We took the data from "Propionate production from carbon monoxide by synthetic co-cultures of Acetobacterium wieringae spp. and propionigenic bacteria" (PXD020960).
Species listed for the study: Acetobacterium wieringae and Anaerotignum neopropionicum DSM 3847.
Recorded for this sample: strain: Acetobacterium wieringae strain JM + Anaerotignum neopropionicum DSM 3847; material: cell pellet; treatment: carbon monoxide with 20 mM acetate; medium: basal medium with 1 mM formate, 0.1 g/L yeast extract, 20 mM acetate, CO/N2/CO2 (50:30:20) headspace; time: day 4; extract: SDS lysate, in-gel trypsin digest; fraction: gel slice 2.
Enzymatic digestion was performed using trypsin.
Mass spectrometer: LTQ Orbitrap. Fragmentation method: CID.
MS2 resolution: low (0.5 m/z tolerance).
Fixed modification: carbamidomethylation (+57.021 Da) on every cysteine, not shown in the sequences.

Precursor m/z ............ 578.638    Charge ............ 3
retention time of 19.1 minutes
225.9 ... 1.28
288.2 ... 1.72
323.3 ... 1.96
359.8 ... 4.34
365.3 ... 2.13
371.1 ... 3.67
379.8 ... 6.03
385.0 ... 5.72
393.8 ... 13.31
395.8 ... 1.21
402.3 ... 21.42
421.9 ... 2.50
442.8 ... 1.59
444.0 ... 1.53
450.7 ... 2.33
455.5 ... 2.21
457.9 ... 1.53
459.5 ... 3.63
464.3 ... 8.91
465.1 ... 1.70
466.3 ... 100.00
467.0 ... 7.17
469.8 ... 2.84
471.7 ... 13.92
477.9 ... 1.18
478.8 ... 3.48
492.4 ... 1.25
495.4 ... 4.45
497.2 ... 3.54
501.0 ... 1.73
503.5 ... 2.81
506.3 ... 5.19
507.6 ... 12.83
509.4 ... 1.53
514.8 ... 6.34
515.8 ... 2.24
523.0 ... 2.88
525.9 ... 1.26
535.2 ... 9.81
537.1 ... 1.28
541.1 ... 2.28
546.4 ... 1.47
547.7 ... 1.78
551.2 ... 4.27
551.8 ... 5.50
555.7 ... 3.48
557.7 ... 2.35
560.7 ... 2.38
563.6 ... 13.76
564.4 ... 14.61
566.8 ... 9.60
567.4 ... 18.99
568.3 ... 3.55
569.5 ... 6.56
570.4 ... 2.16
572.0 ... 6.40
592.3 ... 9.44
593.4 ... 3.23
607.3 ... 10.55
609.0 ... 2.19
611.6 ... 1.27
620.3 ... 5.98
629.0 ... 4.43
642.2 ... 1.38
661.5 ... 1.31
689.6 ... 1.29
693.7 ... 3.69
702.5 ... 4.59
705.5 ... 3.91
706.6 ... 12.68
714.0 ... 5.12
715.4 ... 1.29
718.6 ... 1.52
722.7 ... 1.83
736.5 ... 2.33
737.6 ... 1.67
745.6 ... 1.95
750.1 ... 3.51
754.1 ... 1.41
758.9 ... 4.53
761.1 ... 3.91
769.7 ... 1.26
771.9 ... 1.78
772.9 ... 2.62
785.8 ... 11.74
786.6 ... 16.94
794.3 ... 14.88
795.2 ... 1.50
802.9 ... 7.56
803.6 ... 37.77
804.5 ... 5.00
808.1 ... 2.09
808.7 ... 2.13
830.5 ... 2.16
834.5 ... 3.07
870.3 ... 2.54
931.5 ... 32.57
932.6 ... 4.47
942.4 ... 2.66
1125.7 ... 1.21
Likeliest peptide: INHLNPNPQVEM(+15.99)LAK
Confidence: confident, 99%
Not ruled out: none found
Modified residues: oxidation on M12; Molecular formula: C75H124N22O23S; Matched intensity: 48%; Backbone bonds with an ion: 9 of 14
Identified fragments: {"b3": 365.3, "b7++": 402.3, "b8++": 450.7, "y8++": 466.3, "b10++": 564.4, "y10++": 572.0, "b5": 592.3, "b5 isotope": 593.4, "y5": 607.3, "b12++": 702.5, "y6": 706.6, "b13++": 758.9, "b14-H2O++ or b14-NH3++": 785.8, "b14++": 794.3, "b7": 803.6, "b7 isotope": 804.5, "y7": 834.5, "y8": 931.5, "y8 isotope": 932.6}